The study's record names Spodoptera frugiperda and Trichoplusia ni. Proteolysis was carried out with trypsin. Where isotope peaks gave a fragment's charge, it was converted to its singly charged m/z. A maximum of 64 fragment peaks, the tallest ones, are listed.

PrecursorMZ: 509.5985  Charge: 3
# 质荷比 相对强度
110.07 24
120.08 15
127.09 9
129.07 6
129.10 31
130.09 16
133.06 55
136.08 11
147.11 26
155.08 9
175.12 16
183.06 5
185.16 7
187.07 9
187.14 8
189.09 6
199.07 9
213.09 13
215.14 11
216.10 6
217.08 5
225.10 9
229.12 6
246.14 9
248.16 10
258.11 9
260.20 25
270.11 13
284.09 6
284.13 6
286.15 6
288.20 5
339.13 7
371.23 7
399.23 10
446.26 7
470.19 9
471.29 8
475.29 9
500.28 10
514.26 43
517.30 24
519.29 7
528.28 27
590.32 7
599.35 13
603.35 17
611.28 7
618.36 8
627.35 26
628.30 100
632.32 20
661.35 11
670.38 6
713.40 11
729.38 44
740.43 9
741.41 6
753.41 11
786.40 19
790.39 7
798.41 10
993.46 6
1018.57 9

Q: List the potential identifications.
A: REIDNLGPDAGELK
Confidence: very high, 99%

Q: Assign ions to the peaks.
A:
* 127.09 = int. GP-CO
* 129.07 = int. AG
* 129.10 = y1-H2O
* 130.09 = y1-NH3
* 147.11 = y1
* 155.08 = int. GP
* 187.07 = int. DA
* 213.09 = int. PD
* 229.12 = int. ID
* 258.11 = int. AGE
* 260.20 = y2
* 270.11 = int. GPD
* 284.13 = int. PDA
* 286.15 = b2
* 399.23 = b3
* 446.26 = y4
* 470.19 = int. PDAGE
* 514.26 = b4
* 517.30 = y5
* 611.28 = b5-NH3
* 628.30 = b5
* 632.32 = y6
* 729.38 = y7
* 786.40 = y8
* 798.41 = b7
* 993.46 = b9-NH3

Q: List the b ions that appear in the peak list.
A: b2, b3, b4, b5 and b7.

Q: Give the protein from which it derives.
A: RNA helicase (LOC118278705, A0A9R0ESP0, Spodoptera frugiperda), residues 311 to 324 (shared; other genes: 2).

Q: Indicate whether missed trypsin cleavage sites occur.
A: 1, on the C-terminal side of R1.

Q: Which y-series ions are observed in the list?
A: y1, y2, y4, y5, y6, y7 and y8.